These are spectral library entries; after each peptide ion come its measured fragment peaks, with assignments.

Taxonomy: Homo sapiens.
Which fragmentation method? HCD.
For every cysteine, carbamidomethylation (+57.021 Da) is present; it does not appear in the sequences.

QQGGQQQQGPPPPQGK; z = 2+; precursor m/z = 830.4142
126.055 : 215, 129.103 : 98 = y1-H2O
138.055 : 509, 146.093 : 99
168.066 : 312, 204.087 : 443
204.135 : 278 = y2, 213.124 : 113
239.113 : 100 = b2-H2O, 240.099 : 328 = b2-NH3
257.125 : 309 = b2, 297.119 : 215 = b3-NH3
310.177 : 385, 354.142 : 247 = b4-NH3
367.199 : 257, 371.167 : 240 = b4
429.247 : 583 = y4, 468.210 : 180
482.199 : 477 = b5-NH3, 526.299 : 1000 = y5
583.272 : 339, 610.258 : 226 = b6-NH3
623.353 : 940 = y6, 720.405 : 924 = y7
777.425 : 712 = y8, 821.409 : 418 = p-H2O++
821.907 : 552 = p-NH3++, 865.390 : 96 = b8-H2O
888.460 : 341 = y9-NH3, 905.486 : 221 = y9
906.380 : 101, 922.423 : 315 = b9-H2O
923.392 : 340 = b9-NH3, 1033.540 : 210 = y10
1076.514 : 382, 1077.517 : 821
1144.585 : 198 = y11-NH3, 1403.702 : 246 = y14
1404.703 : 250 = y14 isotope, 1434.676 : 121
Conf.: secure, 99%